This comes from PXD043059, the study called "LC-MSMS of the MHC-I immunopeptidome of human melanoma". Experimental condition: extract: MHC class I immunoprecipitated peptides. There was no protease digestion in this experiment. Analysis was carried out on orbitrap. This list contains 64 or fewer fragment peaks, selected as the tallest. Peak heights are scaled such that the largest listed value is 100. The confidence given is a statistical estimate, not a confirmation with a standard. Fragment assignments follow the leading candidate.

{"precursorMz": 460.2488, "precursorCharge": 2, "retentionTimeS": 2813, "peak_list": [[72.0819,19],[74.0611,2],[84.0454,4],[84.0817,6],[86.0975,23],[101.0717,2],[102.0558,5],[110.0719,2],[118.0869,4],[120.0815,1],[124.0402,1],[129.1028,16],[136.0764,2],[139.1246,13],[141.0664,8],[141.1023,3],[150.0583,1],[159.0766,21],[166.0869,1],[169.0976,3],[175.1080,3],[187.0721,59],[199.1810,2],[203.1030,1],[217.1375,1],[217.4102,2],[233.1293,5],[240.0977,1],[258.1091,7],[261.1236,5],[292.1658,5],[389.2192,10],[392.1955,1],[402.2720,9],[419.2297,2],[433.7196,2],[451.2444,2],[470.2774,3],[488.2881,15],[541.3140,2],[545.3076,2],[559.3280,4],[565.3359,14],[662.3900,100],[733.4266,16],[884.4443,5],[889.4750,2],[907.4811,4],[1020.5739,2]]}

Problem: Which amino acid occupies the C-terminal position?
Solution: V = valine.

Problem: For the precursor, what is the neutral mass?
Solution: Applying (m/z − 1.00728) × 2 yields 918.483 Da.

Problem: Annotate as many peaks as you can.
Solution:
118.0869,y1
175.1080,y2
402.2720,y4
565.3359,y5
662.3900,y6
733.4266,y7
187.0721,b2
258.1091,b3
240.0977,b3-H2O
159.0766,a2
451.2444,precursor-H2O++
141.1023,internal AP-CO
169.0976,internal AP
233.1293,internal PY-CO
261.1236,internal PY
292.1658,internal YK
389.2192,internal PYK
488.2881,internal PYKV
545.3076,internal PYKVG
72.0819,imm. V
84.0454,imm. E-H2O
84.0817,imm. K-NH3
102.0558,imm. E
136.0764,imm. Y

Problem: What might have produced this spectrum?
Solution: GEAPYKVGV, firm